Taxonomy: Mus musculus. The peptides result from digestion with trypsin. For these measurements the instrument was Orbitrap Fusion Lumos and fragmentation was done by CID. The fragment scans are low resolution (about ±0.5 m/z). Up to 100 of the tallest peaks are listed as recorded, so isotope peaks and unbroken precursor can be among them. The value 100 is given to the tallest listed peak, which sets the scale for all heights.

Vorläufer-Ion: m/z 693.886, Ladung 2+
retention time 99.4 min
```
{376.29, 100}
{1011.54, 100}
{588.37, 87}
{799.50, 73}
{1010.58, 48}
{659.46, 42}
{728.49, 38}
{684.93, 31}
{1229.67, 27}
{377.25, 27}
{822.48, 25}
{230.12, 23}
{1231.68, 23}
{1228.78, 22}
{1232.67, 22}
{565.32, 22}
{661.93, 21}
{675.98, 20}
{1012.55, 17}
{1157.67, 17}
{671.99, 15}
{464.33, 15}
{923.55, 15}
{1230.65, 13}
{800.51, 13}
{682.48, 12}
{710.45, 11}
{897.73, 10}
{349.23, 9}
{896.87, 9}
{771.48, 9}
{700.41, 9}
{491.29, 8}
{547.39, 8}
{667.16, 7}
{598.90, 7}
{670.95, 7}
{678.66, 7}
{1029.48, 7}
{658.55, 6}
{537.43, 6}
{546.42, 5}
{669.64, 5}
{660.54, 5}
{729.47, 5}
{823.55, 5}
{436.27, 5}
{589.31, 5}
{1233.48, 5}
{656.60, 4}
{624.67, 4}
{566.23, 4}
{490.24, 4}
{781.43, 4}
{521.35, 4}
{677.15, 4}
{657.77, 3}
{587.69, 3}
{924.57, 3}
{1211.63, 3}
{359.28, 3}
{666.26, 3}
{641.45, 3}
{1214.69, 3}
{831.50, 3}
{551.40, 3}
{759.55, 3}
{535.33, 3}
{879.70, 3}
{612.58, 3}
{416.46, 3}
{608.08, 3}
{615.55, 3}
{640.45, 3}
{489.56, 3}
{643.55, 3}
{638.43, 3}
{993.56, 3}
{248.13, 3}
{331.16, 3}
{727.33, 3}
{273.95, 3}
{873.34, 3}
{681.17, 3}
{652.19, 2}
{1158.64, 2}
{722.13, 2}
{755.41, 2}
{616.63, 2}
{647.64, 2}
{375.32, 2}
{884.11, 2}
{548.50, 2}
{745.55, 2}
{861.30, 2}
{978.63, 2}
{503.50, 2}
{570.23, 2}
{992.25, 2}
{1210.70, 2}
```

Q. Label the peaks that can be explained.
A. y(1) 376.29, b(7) 1011.54, y(3) 588.37, b(5) 799.50, y(7) 1010.58, y(4) 659.46, b(4) 728.49, p-18^2 684.93, b(1) 377.25, y(5) 822.48, b(3) 565.32, b(7) M+1 1012.55, b(2) 464.33, y(6) 923.55, b(5) M+1 800.51, b(4)-18 710.45, a(1) 349.23, a(5) 771.48, a(4) 700.41, y(2) 491.29, b(3)-18 547.39, a(3) 537.43, y(4) M+1 660.54, b(4) M+1 729.47, y(5) M+1 823.55, a(2) 436.27, y(3) M+1 589.31, b(3) M+1 566.23, b(5)-18 781.43, y(6) M+1 924.57, y(1)-17 359.28, y(4)-18 641.45, b(3)-18 M+1 548.50

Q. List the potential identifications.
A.
1) [+229.1629]-FSTYAPDK[+229.1629] 99%

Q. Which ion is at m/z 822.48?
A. That peak, m/z 822.48, is y(5): the last 5 residues (YAPDK), charge 1+.

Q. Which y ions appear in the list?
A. y1, y2, y3, y4, y5, y6 and y7.